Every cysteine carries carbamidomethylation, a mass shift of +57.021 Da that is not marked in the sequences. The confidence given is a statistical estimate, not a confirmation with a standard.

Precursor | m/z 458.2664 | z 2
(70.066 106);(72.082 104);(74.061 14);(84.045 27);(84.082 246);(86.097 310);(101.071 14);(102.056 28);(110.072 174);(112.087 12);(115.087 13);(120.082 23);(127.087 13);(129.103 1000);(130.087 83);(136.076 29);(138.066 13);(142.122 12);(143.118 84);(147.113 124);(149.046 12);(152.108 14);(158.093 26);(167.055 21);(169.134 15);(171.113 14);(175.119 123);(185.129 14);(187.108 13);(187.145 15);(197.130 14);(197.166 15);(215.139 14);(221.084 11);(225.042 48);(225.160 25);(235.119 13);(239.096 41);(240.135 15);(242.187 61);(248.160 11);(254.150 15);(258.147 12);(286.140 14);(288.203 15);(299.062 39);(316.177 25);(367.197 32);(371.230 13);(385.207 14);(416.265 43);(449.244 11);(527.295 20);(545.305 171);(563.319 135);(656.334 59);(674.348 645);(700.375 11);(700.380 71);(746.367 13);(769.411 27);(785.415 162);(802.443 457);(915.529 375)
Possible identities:
  LKEEQLR, 0.90
Modifications: none
Chemical formula: C39H70N12O13
Monoisotopic mass: 914.5185 Da
Backbone bonds with an ion: 6 of 6
Residues whose order the peaks leave open: none
Peak labels: 84.045 -> imm E-H2O | 84.082 -> imm K-NH3 | 86.097 -> imm L/I | 101.071 -> imm Q | 102.056 -> imm E | 112.087 -> imm R-NH3 | 158.093 -> y1-NH3 | 175.119 -> y1 | 225.160 -> b2-NH3 | 242.187 -> b2 | 288.203 -> y2 | 371.230 -> b3 | 416.265 -> y3 | 527.295 -> y4-H2O | 545.305 -> y4 | 656.334 -> y5-H2O | 674.348 -> y5 | 785.415 -> y6-NH3 | 802.443 -> y6 | 915.529 -> prec

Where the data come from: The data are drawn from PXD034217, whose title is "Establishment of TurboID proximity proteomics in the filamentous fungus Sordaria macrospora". Organism(s): Sordaria macrospora. Sample details: material: mycelium; medium: Sordaria Westergaard's medium with 50 nM biotin and 40 mg/L arginine; time: 4 days growth; treatment: biotin boost 10 µM, 30 min; extract: biotin affinity purification (Strep-Tactin). The digestion used trypsin. Spectra were acquired on Q Exactive HF. Charge deconvolution was applied to those fragments whose charge was readable.